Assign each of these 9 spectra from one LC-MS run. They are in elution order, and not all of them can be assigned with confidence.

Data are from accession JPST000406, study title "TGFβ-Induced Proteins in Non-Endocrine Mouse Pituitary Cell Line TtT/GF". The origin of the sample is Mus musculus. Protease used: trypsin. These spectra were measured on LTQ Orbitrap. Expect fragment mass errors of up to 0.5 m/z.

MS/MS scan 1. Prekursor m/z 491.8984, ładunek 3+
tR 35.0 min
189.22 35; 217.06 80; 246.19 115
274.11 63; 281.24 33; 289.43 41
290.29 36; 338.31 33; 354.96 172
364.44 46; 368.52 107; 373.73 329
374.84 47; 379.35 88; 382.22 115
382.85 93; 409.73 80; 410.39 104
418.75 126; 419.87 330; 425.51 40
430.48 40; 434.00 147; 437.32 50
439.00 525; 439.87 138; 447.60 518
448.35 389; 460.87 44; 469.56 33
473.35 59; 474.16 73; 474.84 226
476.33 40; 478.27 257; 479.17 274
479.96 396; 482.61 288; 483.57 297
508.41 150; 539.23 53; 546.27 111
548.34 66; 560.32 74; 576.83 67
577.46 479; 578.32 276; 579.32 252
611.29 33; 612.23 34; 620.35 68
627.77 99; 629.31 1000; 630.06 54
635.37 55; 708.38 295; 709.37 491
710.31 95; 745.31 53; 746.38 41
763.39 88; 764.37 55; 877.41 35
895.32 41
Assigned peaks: y3 = 379.35; y4 = 508.41; y12²⁺ = 629.31; b2 = 217.06; b8 = 709.37; b9 = 895.32; b9-H2O = 877.41; a2 = 189.22; b10-H2O²⁺ or y9-H2O²⁺ = 474.84; y9²⁺ or b10²⁺ = 483.57; b8 M+1 = 710.31
Candidate: DTPGHGSGWAETPR(+6) (confidence 0.45)

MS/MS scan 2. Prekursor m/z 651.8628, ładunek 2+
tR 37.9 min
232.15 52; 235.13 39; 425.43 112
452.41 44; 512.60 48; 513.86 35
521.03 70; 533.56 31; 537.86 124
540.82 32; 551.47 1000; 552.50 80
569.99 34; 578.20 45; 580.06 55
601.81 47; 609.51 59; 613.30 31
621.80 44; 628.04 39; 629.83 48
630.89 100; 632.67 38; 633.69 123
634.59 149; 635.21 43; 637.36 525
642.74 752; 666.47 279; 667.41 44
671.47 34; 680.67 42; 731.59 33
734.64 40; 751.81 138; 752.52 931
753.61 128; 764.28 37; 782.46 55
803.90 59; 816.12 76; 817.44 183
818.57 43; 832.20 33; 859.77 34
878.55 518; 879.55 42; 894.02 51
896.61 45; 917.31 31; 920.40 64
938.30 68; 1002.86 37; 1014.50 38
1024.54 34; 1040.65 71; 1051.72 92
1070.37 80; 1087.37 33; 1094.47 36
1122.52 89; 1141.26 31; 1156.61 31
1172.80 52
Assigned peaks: y4 = 452.41; y5 = 551.47; y6 = 666.47; y8 = 878.55; y9 = 1040.65; b3 = 425.43; b5 = 637.36; b6 = 752.52; b9 = 1051.72; b10 = 1122.52; y5-H2O = 533.56; b8-H2O = 920.40; precursor-H2O²⁺ = 642.74; y5 M+1 = 552.50; y6 M+1 = 667.41; b6 M+1 = 753.61; y8 M+1 = 879.55
Candidate: YVR(+6)PDDVSLAR(+6) (confidence 0.99)
Error: -1.5 ppm | Cleavages seen: 7 of 10 | Taxon: Mus musculus | Order not fixed by the main ion series: Y1-V2, P4-D5, S8-L9

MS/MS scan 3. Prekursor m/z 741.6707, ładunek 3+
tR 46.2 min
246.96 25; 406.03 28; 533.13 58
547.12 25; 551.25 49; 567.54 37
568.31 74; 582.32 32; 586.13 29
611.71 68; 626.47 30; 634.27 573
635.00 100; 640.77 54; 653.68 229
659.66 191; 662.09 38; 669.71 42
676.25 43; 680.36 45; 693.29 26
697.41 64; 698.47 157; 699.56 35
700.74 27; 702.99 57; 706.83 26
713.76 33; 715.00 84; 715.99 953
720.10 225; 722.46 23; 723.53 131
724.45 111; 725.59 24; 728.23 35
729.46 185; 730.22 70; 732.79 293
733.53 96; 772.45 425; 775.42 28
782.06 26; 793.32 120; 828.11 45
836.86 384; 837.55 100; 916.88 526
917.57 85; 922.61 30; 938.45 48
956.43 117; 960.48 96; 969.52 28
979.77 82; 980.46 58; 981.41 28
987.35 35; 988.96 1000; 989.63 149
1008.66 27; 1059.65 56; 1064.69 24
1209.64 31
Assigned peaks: y11²⁺ = 634.27; y12²⁺ = 715.99; y13²⁺ = 772.45; y14²⁺ = 836.86; y15²⁺ = 916.88; y16²⁺ = 960.48; y17²⁺ = 988.96; y17³⁺ = 659.66; b2 = 246.96; b5 = 551.25; b6 = 680.36; b7 = 793.32; b8 = 956.43; b12²⁺ = 698.47; b5-H2O = 533.13; b6-H2O = 662.09
Candidate: DMGSC(cam)EIYPQTIQHNPNGR(+6) (confidence 0.99)
Error: -1.7 ppm | Cleavages seen: 8 of 18 | Taxon: Mus musculus | Order not fixed by the main ion series: D1-M2, P9-I12, Q13-R19

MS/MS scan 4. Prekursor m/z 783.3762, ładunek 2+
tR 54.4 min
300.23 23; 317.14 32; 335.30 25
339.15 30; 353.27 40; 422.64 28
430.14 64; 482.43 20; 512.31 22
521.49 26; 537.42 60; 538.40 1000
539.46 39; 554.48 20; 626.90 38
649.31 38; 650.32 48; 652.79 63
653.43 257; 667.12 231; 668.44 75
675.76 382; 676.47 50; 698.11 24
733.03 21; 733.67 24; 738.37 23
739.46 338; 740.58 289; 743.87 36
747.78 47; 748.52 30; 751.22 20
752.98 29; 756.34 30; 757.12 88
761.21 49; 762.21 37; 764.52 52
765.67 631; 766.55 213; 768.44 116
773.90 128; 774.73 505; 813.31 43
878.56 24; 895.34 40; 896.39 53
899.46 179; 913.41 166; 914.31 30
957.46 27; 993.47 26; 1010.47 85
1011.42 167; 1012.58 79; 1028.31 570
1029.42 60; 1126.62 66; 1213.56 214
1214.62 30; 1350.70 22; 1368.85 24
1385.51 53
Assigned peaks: y4 = 538.40; y5 = 653.43; y6 = 768.44; y7 = 899.46; y9 = 1126.62; y10 = 1213.56; y11 = 1350.70; y11²⁺ = 675.76; y12²⁺ = 733.03; b3 = 353.27; b8 = 913.41; b9 = 1028.31; b12 = 1385.51; b3-H2O = 335.30; b6-H2O = 649.31; b6-NH3 = 650.32; b8-H2O = 895.34; b8-NH3 = 896.39; b9-H2O = 1010.47; b9-NH3 = 1011.42; precursor-H2O²⁺ = 774.73; y4 M+1 = 539.46; b8 M+1 = 914.31; b9 M+1 = 1029.42; y10 M+1 = 1214.62
Candidate: TNHSNIMDDPFIR(+6) (confidence 0.99)
Error: -1.3 ppm | Cleavages seen: 9 of 12 | Taxon: Mus musculus | Order not fixed by the main ion series: N5-I6, P10-I12

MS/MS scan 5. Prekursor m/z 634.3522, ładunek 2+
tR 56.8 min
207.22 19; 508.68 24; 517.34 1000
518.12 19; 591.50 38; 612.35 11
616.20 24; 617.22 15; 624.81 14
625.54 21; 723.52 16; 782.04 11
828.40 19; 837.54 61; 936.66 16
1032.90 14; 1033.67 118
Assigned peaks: y8 = 837.54; y10 = 1033.67; a2 = 207.22; y10²⁺ or a5 = 517.34; precursor-H2O²⁺ = 625.54
Candidate: SFPVNSDVGVLK(+6) (confidence 0.90)
Error: -1.3 ppm | Cleavages seen: 2 of 11 | Taxon: Mus musculus | Order not fixed by the main ion series: S1-F2, P3-V4, N5-K12

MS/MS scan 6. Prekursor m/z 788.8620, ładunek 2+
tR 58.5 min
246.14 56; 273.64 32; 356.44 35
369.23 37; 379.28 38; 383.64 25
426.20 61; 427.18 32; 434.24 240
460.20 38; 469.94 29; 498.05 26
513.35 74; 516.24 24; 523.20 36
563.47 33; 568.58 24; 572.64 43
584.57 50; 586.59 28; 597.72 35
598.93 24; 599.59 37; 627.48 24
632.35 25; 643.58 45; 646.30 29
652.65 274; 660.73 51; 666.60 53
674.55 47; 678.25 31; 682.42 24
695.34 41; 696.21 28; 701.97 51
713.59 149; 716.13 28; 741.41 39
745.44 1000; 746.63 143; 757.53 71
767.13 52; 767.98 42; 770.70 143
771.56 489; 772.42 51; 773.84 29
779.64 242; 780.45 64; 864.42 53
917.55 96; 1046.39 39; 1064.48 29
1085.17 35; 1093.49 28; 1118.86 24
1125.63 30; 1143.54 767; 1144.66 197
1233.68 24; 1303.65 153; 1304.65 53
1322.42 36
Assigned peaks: y4 = 426.20; y7 = 713.59; y9 = 917.55; y11 = 1143.54; y12 = 1303.65; y12²⁺ = 652.65; b3 = 434.24; b7 = 864.42; b9 = 1064.48; y11-H2O = 1125.63; a2 = 246.14; a5 = 632.35; precursor-H2O²⁺ = 779.64; y11 M+1 = 1144.66; y12 M+1 = 1304.65
Candidate: C(cam)LC(cam)PEGFSLSSTGR(+6) (confidence 0.99)
Error: -1.4 ppm | Cleavages seen: 6 of 13 | Taxon: Mus musculus | Order not fixed by the main ion series: C1-L2, P4-E5, G6-F7, S8-L9, S11-R14

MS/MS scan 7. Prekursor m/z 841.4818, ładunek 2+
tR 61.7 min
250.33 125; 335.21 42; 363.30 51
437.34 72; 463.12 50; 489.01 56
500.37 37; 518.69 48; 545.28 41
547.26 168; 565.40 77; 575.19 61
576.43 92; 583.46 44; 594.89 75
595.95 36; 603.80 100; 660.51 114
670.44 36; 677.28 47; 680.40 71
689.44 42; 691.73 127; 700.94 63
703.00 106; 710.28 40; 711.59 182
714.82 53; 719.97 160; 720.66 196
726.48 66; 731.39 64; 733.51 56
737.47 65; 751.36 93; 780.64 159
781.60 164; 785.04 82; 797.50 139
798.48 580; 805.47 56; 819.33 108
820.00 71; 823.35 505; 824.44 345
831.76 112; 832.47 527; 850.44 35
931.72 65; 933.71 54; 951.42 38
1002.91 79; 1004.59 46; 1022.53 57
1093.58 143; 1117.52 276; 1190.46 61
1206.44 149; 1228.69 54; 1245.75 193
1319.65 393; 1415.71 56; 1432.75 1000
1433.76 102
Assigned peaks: y2 = 250.33; y3 = 363.30; y6 = 660.51; y7 = 731.39; y9 = 931.72; y11 = 1117.52; y12 = 1245.75; y13²⁺ = 691.73; y14²⁺ = 720.66; y15²⁺ = 785.04; b4 = 437.34; b5 = 565.40; b6 = 680.40; b7 = 751.36; b8 = 850.44; b9 = 951.42; b10 = 1022.53; b11 = 1093.58; b12 = 1206.44; b12²⁺ = 603.80; b13 = 1319.65; b14 = 1432.75; y12-NH3 = 1228.69; y14-H2O²⁺ = 711.59; b5-H2O = 547.26; b10-H2O = 1004.59; b14-NH3 = 1415.71; b14 M+1 = 1433.76
Candidate: IEGHQDAVTAALLIPK(+6) (confidence 0.99)
Error: -0.9 ppm | Cleavages seen: 14 of 15 | Taxon: Mus musculus | Order not fixed by the main ion series: P15-K16

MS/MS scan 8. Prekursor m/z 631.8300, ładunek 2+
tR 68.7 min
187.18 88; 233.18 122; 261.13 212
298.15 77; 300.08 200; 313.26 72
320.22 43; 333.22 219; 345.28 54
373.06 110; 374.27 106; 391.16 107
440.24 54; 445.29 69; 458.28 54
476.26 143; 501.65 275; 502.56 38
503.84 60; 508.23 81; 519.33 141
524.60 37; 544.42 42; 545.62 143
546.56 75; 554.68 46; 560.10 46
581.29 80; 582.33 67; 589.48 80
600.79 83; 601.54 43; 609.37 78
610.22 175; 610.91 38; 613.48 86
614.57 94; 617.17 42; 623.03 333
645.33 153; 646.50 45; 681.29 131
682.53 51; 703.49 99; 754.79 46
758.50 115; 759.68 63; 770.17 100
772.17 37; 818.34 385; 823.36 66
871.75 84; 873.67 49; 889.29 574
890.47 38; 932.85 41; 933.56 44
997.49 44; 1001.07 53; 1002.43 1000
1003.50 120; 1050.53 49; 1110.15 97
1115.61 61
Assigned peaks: y2 = 313.26; y3 = 476.26; y5 = 703.49; y6 = 818.34; y7 = 889.29; y8 = 1002.43; y8²⁺ = 501.65; y9 = 1115.61; b2 = 261.13; b4 = 445.29; b5 = 560.10; y3-H2O = 458.28; b8-NH3 = 933.56; a2 = 233.18; precursor-H2O²⁺ = 623.03; y7 M+1 = 890.47; y8 M+1 = 1003.50
Candidate: FLLADNLYC(cam)K(+6) (confidence 0.99)
Error: -1.4 ppm | Cleavages seen: 7 of 9 | Taxon: Mus musculus | Order not fixed by the main ion series: N6-L7, C9-K10

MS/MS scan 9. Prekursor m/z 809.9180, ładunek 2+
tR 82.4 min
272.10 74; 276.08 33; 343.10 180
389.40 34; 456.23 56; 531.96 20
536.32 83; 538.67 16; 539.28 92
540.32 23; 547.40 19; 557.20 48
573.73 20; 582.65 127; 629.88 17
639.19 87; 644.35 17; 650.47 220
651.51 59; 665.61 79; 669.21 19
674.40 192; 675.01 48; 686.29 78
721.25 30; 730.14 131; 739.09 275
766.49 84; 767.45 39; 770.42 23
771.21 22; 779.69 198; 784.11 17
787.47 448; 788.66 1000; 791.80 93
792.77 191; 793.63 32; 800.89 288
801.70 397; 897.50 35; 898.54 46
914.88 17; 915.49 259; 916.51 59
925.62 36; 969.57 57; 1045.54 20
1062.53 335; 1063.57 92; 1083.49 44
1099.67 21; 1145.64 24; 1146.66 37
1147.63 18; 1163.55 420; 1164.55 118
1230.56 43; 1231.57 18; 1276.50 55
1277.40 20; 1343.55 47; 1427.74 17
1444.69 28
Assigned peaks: no assignments
Candidate: not identified